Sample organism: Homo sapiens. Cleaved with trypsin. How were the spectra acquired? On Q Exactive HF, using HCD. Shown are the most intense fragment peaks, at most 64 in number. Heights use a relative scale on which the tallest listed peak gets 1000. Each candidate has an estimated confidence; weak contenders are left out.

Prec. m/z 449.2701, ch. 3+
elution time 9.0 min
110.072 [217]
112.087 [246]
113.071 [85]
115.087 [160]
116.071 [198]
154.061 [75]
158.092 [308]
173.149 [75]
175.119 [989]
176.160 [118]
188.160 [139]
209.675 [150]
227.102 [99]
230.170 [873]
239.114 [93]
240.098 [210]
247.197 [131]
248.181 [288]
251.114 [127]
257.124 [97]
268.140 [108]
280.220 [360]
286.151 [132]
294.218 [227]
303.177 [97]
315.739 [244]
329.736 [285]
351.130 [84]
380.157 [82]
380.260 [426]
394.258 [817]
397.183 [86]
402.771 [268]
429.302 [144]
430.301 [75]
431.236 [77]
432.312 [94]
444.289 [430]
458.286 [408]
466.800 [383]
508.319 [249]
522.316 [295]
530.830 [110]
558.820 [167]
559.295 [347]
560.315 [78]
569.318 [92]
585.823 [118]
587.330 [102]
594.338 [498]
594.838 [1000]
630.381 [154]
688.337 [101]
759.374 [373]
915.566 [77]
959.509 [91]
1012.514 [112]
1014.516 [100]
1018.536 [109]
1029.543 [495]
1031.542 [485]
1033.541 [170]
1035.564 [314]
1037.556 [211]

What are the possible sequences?
(tmt)-K(tmt)AEQQQR
Match confidence: secure, 99%

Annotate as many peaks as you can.
175.119 y1, 303.177 y2, 431.236 y3, 559.295 y4, 688.337 y5, 759.374 y6, 294.218 b1(2+), 329.736 b2(2+), 394.258 b3(2+), 915.566 b4, 458.286 b4(2+), 522.316 b5(2+), 158.092 y1-17, 286.151 y2-17, 112.087 R-17 immonium, 230.170 tag ion

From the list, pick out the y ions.
y1, y2, y3, y4, y5 and y6.

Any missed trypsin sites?
Missed after K1; count 1.